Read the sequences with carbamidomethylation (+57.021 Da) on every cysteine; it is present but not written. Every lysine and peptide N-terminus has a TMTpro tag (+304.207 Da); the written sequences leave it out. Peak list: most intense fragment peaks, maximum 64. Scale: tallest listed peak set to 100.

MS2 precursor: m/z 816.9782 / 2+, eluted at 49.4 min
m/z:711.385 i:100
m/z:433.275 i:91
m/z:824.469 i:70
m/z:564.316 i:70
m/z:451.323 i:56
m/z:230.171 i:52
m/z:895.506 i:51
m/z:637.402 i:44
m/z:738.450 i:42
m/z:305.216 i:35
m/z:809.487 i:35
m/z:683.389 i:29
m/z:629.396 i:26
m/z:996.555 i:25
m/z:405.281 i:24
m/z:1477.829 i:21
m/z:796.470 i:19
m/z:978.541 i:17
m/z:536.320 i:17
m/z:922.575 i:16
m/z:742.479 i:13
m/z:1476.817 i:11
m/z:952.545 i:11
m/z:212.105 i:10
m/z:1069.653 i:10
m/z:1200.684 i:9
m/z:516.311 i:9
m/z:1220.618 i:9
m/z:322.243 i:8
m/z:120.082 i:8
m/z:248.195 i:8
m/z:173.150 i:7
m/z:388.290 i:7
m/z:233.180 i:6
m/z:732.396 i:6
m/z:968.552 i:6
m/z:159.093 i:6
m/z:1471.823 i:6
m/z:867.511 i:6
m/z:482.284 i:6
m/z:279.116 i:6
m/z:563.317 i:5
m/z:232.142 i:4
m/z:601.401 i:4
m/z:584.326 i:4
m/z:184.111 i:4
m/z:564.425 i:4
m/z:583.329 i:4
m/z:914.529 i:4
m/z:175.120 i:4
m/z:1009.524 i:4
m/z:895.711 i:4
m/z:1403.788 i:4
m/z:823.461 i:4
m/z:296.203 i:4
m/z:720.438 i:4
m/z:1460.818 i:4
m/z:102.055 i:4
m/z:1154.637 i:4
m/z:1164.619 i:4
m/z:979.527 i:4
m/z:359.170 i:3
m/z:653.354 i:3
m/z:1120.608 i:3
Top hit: QMFLATWK
Probability correct: 99%
Monoisotopic mass: 1631.9355 Da
Precursor mass error: +3.9 ppm
Matched intensity: 72%
Cleavages seen: 7 of 7
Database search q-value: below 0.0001
Protein: AP-1 complex subunit beta-1 (Ap1b1, O35643)
Organism: Mus musculus
Residues whose order the peaks leave open: none
Identified fragments: b3 = 711.385, b1 = 433.275, b4 = 824.469, b2 = 564.316, y1 = 451.323, b5 = 895.506, y2 = 637.402, y3 = 738.450, tag ion = 305.216, y4 = 809.487, a3 = 683.389, b6 = 996.555, a1 = 405.281, a4 = 796.470, b6-H2O = 978.541, a2 = 536.320, y5 = 922.575, y7 = 1200.684, imm. F = 120.082, imm. W = 159.093, a5 = 867.511, internal-MF = 279.116, y3-H2O = 720.438, b7-H2O = 1164.619, b6-NH3 = 979.527, internal-ATW = 359.170

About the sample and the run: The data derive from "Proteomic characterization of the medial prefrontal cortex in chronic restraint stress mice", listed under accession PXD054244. The sample was obtained from Mus musculus. Sample details: material: medial prefrontal cortex. The peptides come from proteins digested with trypsin. Note that the instrument was Orbitrap Fusion Lumos.